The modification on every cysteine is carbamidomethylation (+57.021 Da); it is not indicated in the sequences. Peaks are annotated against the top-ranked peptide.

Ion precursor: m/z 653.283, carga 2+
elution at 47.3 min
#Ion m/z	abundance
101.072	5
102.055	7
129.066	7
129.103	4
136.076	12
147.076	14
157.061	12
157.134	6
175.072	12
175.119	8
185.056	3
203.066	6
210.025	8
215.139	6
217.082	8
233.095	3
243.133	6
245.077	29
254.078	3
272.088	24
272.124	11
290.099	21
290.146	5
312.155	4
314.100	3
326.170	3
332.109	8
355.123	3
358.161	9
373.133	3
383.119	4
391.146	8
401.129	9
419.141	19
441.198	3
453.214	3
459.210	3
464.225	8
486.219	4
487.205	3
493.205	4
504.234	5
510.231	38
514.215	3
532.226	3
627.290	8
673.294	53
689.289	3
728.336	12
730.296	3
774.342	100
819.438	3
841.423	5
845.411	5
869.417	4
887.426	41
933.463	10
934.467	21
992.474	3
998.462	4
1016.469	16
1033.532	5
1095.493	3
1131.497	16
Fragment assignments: 102.06 immonium E, 136.08 immonium Y, 147.08 a2, 157.06 b2-H2O, 175.07 b2, 175.12 y1, 185.06 int SD-H2O, 203.07 int SD, 215.14 int LT, 217.08 int DE-CO, 243.13 int EL, 245.08 int DE, 272.09 b3-H2O, 290.10 b3, 290.15 y2, 314.10 int SDE-H2O, 332.11 int SDE, 358.16 int DEL, 391.15 a4, 401.13 b4-H2O, 419.14 b4, 453.21 y3, 459.21 int DELT, 493.21 y4-NH3, 504.23 a5, 510.23 y4, 514.22 b5-H2O, 532.23 b5, 673.29 y5, 774.34 y6, 869.42 y7-H2O, 887.43 y7, 998.46 y8-H2O, 1016.47 y8, 1131.50 y9
Leading candidate: SSDELTYGYS(fo)R - 90%
Mods: formylation on S10
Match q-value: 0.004
Organism: Segatella baroniae

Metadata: The sample derives from Segatella baroniae B14. Sample details: strain: B14; material: cells; medium: M2-B. The digest was prepared with trypsin. Acquisition details: instrument Q Exactive HF, fragmentation HCD.